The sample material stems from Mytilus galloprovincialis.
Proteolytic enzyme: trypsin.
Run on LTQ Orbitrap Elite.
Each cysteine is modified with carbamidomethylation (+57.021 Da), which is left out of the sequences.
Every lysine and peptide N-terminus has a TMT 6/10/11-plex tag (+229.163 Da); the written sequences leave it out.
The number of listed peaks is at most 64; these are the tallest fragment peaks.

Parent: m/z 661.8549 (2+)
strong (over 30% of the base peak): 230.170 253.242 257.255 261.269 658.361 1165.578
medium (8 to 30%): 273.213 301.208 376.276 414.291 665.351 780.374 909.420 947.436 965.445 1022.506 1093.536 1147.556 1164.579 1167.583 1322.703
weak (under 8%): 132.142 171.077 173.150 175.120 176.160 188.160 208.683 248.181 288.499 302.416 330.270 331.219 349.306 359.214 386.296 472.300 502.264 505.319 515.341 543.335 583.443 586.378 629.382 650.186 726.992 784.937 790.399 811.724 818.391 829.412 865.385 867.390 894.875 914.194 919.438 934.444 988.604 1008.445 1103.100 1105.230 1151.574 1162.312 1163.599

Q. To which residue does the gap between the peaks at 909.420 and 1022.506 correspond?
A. Here the gap is 113.086, a match for leucine or isoleucine (L/I) with its residue mass of 113.084.

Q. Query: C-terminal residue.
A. Lysine, written K.

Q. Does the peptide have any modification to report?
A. No, there is none to report.

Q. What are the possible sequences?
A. {"AIEDCEK": "99%"}

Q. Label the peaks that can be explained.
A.
376.276,y1
505.319,y2
665.351,y3
780.374,y4
909.420,y5
1022.506,y6
301.208,b1
414.291,b2
543.335,b3
658.361,b4
818.391,b5
947.436,b6
273.213,a1
386.296,a2
515.341,a3
790.399,a5
919.438,a6
1322.703,precursor
230.170,intact tag